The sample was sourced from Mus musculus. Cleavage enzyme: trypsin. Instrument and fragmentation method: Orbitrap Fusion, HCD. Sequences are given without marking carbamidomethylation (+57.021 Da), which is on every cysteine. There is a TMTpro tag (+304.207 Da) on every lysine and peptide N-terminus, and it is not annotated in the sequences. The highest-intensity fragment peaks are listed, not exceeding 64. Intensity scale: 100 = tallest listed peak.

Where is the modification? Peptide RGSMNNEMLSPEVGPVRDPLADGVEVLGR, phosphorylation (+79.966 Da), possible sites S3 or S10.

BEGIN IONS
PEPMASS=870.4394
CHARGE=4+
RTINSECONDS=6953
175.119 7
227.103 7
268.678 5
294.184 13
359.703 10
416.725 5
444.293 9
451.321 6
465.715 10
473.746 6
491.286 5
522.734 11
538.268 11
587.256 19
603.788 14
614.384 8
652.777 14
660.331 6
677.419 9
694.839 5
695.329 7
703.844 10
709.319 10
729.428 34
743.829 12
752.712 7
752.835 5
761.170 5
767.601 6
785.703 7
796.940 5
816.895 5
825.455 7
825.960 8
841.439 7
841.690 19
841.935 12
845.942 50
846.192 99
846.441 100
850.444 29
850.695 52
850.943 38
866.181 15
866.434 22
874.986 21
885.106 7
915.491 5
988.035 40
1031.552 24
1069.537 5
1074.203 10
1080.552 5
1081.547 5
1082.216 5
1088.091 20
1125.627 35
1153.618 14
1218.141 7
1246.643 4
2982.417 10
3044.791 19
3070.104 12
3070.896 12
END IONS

The answer is S3, corresponding to RGS(ph)MNNEMLSPEVGPVRDPLADGVEVLGR. ion(s): b7++ at 587.256, y20++ at 1031.552 and y21++ at 1088.091 | fits: S3 | does not fit: S10.

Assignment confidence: firm, 99%
Identified fragments:
175.12,y1+
444.29,y4+
729.43,y7+
915.49,y9+
1125.63,y11+
796.94,y15++
825.46,y16++
874.99,y17++
988.04,y19++
1031.55,y20++
1088.09,y21++
1153.62,y22++
1218.14,y23++
850.44,y24+++
465.72,b5++
522.73,b6++
587.26,b7++
652.78,b8++
709.32,b9++
752.84,b10++
294.18,b3-H3PO4++
359.70,b4-H3PO4++
416.73,b5-H3PO4++
473.75,b6-H3PO4++
538.27,b7-H3PO4++
603.79,b8-H3PO4++
660.33,b9-H3PO4++
703.84,b10-H3PO4++
743.83,b10-H2O++
816.90,b12-H3PO4++
866.43,b13-H3PO4++
845.94,parent-H3PO4++++
866.18,parent-NH3++++
227.10,internal-PE
825.96,y16++ M+1
846.19,parent-H3PO4++++ M+1
846.44,parent-H3PO4++++ M+2